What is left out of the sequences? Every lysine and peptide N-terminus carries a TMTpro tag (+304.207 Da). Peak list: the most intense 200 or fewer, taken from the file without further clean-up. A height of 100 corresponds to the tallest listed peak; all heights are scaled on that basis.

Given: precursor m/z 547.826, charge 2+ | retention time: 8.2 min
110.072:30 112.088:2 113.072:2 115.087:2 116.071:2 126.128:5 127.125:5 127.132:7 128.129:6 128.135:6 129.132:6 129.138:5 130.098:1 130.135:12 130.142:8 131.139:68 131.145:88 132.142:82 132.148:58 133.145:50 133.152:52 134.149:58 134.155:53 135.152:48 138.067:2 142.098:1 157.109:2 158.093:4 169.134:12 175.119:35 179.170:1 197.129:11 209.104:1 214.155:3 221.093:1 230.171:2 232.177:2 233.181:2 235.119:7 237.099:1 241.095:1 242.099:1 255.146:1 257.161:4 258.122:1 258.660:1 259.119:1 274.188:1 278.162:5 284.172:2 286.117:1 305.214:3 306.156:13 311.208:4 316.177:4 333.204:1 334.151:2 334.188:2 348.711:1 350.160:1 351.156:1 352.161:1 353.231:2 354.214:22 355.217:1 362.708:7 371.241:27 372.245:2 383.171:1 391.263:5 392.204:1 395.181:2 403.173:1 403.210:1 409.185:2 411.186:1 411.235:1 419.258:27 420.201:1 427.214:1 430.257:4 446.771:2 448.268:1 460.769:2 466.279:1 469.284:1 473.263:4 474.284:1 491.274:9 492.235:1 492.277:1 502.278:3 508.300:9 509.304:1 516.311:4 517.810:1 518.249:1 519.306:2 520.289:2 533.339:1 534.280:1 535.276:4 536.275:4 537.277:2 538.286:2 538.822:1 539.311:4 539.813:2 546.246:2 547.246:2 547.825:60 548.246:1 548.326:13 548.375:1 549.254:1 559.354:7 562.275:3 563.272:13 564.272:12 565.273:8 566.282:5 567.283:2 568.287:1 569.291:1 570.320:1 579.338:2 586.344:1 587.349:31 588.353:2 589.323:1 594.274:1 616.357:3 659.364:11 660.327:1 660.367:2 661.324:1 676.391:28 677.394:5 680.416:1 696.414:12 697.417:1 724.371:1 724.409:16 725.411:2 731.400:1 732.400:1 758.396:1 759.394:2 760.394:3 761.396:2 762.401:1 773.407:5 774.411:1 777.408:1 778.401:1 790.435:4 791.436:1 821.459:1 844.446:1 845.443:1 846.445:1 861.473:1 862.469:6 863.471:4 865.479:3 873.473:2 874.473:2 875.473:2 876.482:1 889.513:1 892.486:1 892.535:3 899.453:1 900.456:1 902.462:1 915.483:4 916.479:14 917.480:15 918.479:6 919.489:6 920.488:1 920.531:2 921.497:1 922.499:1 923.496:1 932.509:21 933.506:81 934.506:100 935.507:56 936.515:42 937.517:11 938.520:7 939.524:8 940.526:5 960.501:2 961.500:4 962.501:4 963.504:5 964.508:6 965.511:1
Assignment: NPAHPVR
Certainty: high
PTMs: only the fixed ones
Explained intensity: 62%
Protein: Plectin (Plec, Q9QXS1)
Location: 943-949
Protein's organism: Mus musculus
Precursor neutral mass: 1093.637 Da
Order taken from the database: none
Assignments: immonium H 110.072 | immonium R-NH3 112.088 | tag reporter 126.128 | tag reporter 127.125 | tag reporter 127.132 | tag reporter 128.129 | tag reporter 128.135 | tag reporter 129.132 | tag reporter 129.138 | tag reporter 130.135 | tag reporter 130.142 | tag reporter 131.139 | tag reporter 131.145 | tag reporter 132.142 | tag reporter 132.148 | tag reporter 133.145 | tag reporter 133.152 | tag reporter 134.149 | tag reporter 134.155 | tag reporter 135.152 | y1-H2O 157.109 | y1-NH3 158.093 | y1 175.119 | y2-NH3 257.161 | y2 274.188 | cleaved tag 305.214 | int. PAH 306.156 | int. HPV 334.188 | y3-H2O 353.231 | y3-NH3 354.214 | y3-NH3 13C 355.217 | b4²⁺ 362.708 | y3 371.241 | y3 13C 372.245 | a1 391.263 | int. PAHP 403.210 | b5²⁺ 411.235 | b1 419.258 | b6²⁺ 460.769 | y4-NH3 491.274 | y4-NH3 13C 492.277 | int. PAHPV 502.278 | y4 508.300 | y4 13C 509.304 | b2 516.311 | p-H2O²⁺ 538.822 | p-NH3²⁺ 539.311 | p-NH3²⁺ 13C 539.813 | p²⁺ 547.825 | p²⁺ 13C 548.326 | a3 559.354 | b3-NH3 570.320 | y5 579.338 | b3 587.349 | b3 13C 588.353 | y6-NH3 659.364 | y6-NH3 13C 660.367 | y6 676.391 | y6 13C 677.394 | a4 696.414 | a4 13C 697.417 | b4 724.409 | b4 13C 725.411 | b5 821.459 | a6 892.535 | b6 920.531

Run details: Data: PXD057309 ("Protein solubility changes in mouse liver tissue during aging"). Sample origin: Mus musculus. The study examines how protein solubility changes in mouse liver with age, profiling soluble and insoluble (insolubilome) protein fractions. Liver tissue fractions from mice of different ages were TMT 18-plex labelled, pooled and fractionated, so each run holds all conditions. Proteins were cut into peptides with trypsin. Recorded with HCD fragmentation (instrument: Orbitrap Exploris 480).